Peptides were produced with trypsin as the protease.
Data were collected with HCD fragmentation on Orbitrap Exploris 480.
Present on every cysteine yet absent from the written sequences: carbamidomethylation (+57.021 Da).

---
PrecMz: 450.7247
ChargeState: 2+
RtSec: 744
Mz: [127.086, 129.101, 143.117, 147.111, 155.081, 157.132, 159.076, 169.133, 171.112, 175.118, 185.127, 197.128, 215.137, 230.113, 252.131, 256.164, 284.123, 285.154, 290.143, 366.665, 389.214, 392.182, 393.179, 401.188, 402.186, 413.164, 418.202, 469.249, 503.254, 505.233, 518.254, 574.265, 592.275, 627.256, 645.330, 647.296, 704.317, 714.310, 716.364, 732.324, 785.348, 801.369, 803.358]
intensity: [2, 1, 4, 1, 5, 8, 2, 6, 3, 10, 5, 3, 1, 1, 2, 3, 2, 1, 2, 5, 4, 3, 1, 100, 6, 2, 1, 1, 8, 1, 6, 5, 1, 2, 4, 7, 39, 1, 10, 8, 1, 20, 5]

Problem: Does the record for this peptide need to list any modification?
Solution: Nope.

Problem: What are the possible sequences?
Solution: {"VPGEEVDR": "near certain, 99%"}

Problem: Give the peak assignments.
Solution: 127.086 -> internal-PG-CO, 155.081 -> internal-PG, 169.133 -> a2, 175.118 -> y1, 197.128 -> b2, 284.123 -> internal-PGE, 290.143 -> y2, 389.214 -> y3, 392.182 -> y7-H2O++, 401.188 -> y7++, 413.164 -> internal-PGEE, 518.254 -> y4, 627.256 -> internal-PGEEVD, 647.296 -> y5, 704.317 -> y6, 801.369 -> y7

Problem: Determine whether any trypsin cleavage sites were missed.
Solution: Missed sites: 0.

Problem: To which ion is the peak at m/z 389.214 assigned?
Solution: m/z 389.214: y3, the last 3 residues (VDR), charge 1+.